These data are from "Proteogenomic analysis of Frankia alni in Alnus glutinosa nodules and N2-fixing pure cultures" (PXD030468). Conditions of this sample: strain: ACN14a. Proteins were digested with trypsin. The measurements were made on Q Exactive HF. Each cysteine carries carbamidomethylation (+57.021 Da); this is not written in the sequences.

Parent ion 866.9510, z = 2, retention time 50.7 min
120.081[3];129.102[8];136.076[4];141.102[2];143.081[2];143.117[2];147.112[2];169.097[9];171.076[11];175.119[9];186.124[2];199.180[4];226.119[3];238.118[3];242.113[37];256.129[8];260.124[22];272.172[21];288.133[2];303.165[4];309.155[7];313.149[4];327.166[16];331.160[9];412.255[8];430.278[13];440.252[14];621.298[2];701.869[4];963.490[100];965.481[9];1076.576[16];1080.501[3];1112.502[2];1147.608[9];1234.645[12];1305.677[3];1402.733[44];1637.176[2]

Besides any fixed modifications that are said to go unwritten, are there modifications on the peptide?
Modifications to report: none.

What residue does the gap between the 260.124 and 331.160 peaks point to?
gap=71.036; residue=alanine (A); residue mass=71.037

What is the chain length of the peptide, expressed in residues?
Peptide length = 18 residues.

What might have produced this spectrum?
STAAPASALPSYADALAR
Probability correct: 0.99

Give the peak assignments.
136.076 -> imm. Y, 141.102 -> AP-CO internal, 143.081 -> AA internal, 169.097 -> AP internal, 171.076 -> b2-H2O, 175.119 -> y1, 238.118 -> PAS-H2O internal, 242.113 -> b3-H2O, 256.129 -> PAS internal, 260.124 -> b3, 303.165 -> a4, 313.149 -> b4-H2O, 327.166 -> APAS internal, 331.160 -> b4, 430.278 -> y4, 440.252 -> PASAL internal, 701.869 -> y14^2, 963.490 -> y9, 1076.576 -> y10, 1147.608 -> y11, 1234.645 -> y12, 1305.677 -> y13, 1402.733 -> y14

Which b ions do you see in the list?
b3 and b4.

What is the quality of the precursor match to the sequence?
Error +4.8 ppm vs. calculated m/z 866.9469.